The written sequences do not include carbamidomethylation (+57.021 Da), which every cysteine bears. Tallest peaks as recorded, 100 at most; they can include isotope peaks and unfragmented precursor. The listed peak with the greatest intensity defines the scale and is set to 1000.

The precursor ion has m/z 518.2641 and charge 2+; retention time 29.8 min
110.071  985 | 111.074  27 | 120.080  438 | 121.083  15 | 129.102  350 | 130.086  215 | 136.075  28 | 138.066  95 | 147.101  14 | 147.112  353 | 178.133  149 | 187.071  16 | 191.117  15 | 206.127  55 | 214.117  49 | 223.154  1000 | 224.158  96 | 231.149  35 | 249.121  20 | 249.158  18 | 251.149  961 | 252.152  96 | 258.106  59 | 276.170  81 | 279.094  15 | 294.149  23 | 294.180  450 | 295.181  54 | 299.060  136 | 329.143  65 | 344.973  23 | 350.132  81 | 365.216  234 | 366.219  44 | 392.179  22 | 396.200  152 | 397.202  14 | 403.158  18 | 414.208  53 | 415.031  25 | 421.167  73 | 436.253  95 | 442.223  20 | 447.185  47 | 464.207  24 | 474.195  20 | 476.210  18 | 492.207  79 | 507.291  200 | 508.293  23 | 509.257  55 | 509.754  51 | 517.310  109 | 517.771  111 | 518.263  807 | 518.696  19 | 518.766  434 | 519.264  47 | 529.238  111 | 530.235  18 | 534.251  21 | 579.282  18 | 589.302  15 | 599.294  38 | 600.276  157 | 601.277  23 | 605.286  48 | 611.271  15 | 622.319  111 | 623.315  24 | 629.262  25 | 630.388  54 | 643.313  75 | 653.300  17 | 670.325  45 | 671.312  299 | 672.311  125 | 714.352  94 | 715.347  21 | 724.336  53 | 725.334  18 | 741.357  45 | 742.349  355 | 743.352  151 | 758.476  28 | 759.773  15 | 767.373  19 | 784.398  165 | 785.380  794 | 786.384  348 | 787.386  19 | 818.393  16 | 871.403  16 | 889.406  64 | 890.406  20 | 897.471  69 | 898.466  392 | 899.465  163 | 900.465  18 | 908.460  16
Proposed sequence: HLYN(deam)AAAFK
Confidence: very strong
Other contenders: -
Mods: deamidation on N4
Elemental formula: C49H70N12O13
Bond coverage: 8 of 8
Taxon: Homo sapiens
Residues whose order the peaks leave open: none
Fragment ions: H immonium (110.07), H immonium 13C (111.07), F immonium (120.08), F immonium 13C (121.08), y1-H2O (129.10), y1-NH3 (130.09), Y immonium (136.08), y1 (147.11), internal N(deam)A (187.07), internal AAA (214.12), a2 (223.15), a2 13C (224.16), b2 (251.15), b2 13C (252.15), internal N(deam)AA (258.11), y2-H2O (276.17), internal YN(deam) (279.09), y2 (294.18), y2 13C (295.18), internal N(deam)AAA (329.14), internal YN(deam)A (350.13), y3 (365.22), y3 13C (366.22), internal LYN(deam) (392.18), b3-H2O (396.20), b3-H2O 13C (397.20), b3 (414.21), internal YN(deam)AA (421.17), y4 (436.25), y5 (507.29), y5 13C (508.29), p-H2O++ (509.26), p++ (518.26), p++ 13C (518.77), p++ 13C2 (519.26), b4 (529.24), b5 (600.28), b5 13C (601.28), y6-NH3 (605.29), y6 (622.32), a6 (643.31), b6-H2O (653.30), b6 (671.31), b6 13C (672.31), a7 (714.35), b7-H2O (724.34), b7-H2O 13C (725.33), b7 (742.35), b7 13C (743.35), y7 (785.38), y7 13C (786.38), y7 13C2 (787.39), b8-H2O (871.40), y8 (898.47), y8 13C (899.47), y8 13C2 (900.47)

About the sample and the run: The sample was prepared from Homo sapiens. Enzymatic digestion was performed using trypsin. Fragmentation technique: HCD.